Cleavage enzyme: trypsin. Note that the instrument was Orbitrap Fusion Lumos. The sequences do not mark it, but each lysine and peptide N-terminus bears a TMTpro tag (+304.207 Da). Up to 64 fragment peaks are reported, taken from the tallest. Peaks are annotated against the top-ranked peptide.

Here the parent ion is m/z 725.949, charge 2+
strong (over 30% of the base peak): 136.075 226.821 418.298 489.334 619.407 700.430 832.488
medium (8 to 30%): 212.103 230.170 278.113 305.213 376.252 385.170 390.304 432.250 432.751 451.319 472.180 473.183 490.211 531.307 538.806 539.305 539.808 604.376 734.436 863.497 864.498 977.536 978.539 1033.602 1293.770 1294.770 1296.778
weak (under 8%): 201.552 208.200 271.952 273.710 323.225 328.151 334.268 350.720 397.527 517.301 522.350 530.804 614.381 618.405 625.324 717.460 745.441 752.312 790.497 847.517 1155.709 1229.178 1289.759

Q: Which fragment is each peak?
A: 451.319 = y(1) +K, 522.350 = y(2) +A, 619.407 = y(3) +P, 734.436 = y(4) +D, 847.517 = y(5) +L, 1033.602 = y(6) +W, 517.301 = y(6)²⁺, 418.298 = b(1) +I, 604.376 = b(2) +W, 717.460 = b(3) +L, 832.488 = b(4) +D, 390.304 = a(1), 305.213 = intact tag

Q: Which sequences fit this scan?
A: IWLDPAK
Chance of being right: 0.99

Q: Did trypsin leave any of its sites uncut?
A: None.

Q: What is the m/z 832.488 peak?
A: The peak at m/z 832.488 is assigned to b(4), which represents the first 4 residues (IWLD), charge 1+.